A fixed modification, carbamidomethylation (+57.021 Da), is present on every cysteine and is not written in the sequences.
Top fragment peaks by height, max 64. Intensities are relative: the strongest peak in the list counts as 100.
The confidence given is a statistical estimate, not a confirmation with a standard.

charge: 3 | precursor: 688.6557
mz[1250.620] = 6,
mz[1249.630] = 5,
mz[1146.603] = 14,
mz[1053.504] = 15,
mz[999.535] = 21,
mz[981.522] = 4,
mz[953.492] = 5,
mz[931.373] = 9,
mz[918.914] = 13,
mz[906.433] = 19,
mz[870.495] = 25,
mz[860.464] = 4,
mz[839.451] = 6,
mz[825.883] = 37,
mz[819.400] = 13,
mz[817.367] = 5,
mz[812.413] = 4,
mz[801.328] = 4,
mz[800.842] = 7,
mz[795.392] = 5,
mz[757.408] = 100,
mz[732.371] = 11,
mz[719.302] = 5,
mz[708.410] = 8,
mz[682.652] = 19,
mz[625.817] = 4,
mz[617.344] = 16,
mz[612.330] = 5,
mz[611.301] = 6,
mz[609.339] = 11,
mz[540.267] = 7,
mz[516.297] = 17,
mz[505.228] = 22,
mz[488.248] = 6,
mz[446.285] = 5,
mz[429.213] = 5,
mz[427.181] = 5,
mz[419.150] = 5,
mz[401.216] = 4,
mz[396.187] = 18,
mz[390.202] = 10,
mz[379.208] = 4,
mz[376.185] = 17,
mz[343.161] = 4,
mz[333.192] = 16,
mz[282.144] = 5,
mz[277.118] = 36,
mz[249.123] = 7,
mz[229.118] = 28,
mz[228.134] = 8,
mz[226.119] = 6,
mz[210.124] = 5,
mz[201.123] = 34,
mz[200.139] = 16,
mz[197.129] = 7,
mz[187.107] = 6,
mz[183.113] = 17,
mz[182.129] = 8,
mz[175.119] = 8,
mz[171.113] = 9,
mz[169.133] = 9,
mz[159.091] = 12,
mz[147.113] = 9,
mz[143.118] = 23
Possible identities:
1. QVADPQESAYNMVYLWK + a sodium ion in place of a proton (+21.982 Da) (site open) - 90%
Precursor neutral mass: 2062.945 Da
Peak identities: 825.883 y13++ | 682.652 p-H2O+++ | 396.187 b4-H2O | 200.139 a2 | 333.192 y2 | 918.914 y15++ | 159.091 imm. W | 609.339 y4 | 147.113 y1 | 931.373 b9-NH3 | 228.134 b2 | 708.410 y5 | 839.451 y6 | 282.144 b3-NH3 | 953.492 y7 | 210.124 b2-H2O | 817.367 y13-NH3++

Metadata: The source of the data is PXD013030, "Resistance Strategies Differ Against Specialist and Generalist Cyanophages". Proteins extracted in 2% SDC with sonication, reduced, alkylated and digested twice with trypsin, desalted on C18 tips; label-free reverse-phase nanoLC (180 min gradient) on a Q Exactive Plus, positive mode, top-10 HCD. Recorded for this sample: organism: Synechococcus; treatment: cyanophage infection. The protease used was trypsin. Note that fragmentation was by HCD.